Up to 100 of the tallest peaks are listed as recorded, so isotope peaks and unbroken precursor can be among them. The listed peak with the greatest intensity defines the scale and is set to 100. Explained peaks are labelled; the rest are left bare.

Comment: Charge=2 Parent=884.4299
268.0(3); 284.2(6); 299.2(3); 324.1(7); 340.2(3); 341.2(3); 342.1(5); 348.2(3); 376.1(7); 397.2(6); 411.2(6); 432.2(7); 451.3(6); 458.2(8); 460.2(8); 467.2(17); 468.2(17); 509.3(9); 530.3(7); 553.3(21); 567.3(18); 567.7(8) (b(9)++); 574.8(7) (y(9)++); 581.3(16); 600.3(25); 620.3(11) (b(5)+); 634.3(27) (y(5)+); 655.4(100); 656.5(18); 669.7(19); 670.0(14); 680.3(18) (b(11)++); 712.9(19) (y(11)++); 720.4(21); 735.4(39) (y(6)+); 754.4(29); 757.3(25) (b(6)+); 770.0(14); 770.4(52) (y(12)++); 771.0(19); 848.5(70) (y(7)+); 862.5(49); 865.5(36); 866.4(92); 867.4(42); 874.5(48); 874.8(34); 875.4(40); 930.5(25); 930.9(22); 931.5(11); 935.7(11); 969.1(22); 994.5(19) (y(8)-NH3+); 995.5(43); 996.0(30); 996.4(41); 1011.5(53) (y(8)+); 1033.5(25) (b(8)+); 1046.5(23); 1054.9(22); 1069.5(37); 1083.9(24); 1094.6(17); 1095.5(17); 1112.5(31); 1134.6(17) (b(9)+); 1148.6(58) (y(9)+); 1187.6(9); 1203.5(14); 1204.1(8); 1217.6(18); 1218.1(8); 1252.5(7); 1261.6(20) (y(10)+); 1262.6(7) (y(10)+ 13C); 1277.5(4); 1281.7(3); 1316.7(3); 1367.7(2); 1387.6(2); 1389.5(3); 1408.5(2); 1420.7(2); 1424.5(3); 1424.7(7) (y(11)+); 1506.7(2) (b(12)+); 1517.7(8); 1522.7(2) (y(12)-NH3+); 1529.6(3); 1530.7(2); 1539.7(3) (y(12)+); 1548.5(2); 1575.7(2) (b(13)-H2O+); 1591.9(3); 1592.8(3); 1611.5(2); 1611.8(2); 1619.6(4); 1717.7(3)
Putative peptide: MPDYIHYITPQFSR (0.99)
PTMs: none; Formula: C82H118N20O22S; Calculated monoisotopic mass: 1766.8450 Da; Error: +0.1 ppm; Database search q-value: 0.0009; Protein match: Phosphoribulokinase (BAE27_08340, A0A1E7YM60); Position in protein: 187-200; Precursor neutral mass: 1766.845 Da; Residues the ladder does not order: M1-P2, P10-Q11, S13-R14

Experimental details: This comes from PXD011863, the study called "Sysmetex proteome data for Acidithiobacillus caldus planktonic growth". Sample from Acidithiobacillus caldus. Digestion was done with trypsin. The measurements were made on LTQ Orbitrap Elite. Fragment masses are of low resolution, good to about 0.5 m/z.